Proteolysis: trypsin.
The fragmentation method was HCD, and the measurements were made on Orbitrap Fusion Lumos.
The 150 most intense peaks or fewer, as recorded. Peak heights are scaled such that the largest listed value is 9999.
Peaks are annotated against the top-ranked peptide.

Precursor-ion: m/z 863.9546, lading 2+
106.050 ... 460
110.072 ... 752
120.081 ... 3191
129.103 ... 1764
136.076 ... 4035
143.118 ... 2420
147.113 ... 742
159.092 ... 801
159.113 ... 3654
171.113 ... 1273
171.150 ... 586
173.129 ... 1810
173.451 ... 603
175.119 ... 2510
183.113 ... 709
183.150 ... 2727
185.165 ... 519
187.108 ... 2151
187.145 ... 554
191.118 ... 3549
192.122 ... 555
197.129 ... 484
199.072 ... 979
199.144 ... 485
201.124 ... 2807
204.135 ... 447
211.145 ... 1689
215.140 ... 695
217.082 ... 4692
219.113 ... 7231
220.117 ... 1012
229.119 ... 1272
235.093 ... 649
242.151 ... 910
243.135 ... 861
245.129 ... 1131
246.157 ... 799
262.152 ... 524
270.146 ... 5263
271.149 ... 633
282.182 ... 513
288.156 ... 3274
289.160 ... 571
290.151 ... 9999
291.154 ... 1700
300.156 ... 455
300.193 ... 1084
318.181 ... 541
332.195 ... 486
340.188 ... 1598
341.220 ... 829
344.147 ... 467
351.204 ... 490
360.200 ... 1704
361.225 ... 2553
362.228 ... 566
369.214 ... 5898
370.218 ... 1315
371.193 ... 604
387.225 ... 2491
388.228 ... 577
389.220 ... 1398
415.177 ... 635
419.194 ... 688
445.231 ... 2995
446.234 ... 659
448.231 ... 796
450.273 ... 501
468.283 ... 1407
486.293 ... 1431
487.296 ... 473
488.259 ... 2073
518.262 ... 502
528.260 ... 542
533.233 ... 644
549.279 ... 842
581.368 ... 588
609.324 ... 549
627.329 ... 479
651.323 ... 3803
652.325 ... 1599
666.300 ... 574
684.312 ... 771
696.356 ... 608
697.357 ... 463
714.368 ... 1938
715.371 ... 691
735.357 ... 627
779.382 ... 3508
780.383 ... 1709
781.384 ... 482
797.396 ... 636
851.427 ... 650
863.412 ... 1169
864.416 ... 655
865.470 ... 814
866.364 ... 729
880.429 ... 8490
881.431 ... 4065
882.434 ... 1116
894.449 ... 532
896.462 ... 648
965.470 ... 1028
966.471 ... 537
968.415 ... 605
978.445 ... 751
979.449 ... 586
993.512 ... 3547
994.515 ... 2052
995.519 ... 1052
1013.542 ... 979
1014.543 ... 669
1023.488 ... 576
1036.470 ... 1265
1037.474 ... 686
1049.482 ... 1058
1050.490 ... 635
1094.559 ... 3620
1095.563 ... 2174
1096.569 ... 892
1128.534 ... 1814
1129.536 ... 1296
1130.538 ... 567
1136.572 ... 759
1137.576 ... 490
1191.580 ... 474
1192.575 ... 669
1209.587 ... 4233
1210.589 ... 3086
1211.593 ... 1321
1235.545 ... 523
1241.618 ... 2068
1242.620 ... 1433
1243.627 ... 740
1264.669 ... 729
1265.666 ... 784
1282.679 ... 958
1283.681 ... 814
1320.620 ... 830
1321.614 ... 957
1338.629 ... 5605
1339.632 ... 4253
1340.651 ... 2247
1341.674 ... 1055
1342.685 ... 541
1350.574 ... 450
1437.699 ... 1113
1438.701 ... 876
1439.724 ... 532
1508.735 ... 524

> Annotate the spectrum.
106.050 is y1 | 110.072 is immonium H | 136.076 is immonium Y | 159.113 is a2 | 187.108 is b2 | 217.082 is y2-H2O | 235.093 is y2 | 270.146 is b3-H2O | 271.149 is b3-H2O isotope | 282.182 is int. VTV-H2O | 288.156 is b3 | 289.160 is b3 isotope | 300.193 is int. VTV | 340.188 is int. PIE | 369.214 is b4-H2O | 370.218 is b4-H2O isotope | 387.225 is b4 | 388.228 is b4 isotope | 445.231 is y4 | 446.234 is y4 isotope | 468.283 is b5-H2O | 486.293 is b5 | 487.296 is b5 isotope | 528.260 is int. LYNH | 581.368 is b6-H2O | 609.324 is int. PATPIE | 696.356 is y7-H2O | 697.357 is y7-H2O isotope | 714.368 is y7 | 715.371 is y7 isotope | 851.427 is y8 | 965.470 is y9 | 966.471 is y9 isotope | 1013.542 is b9 | 1014.543 is b9 isotope | 1128.534 is y10 | 1129.536 is y10 isotope | 1130.538 is y10 2nd isotope | 1241.618 is y11 | 1242.620 is y11 isotope | 1243.627 is y11 2nd isotope | 1264.669 is b12-H2O | 1265.666 is b12-NH3 | 1282.679 is b12 | 1283.681 is b12 isotope

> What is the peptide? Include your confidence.
SVTVVLYNHPATPIES 0.99

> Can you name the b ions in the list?
b2, b3, b4, b5, b9 and b12.

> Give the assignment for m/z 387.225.
m/z: 387.225 | Ion: b4 | Description: the first 4 residues (SVTV), charge 1+

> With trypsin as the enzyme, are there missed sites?
Zero missed sites.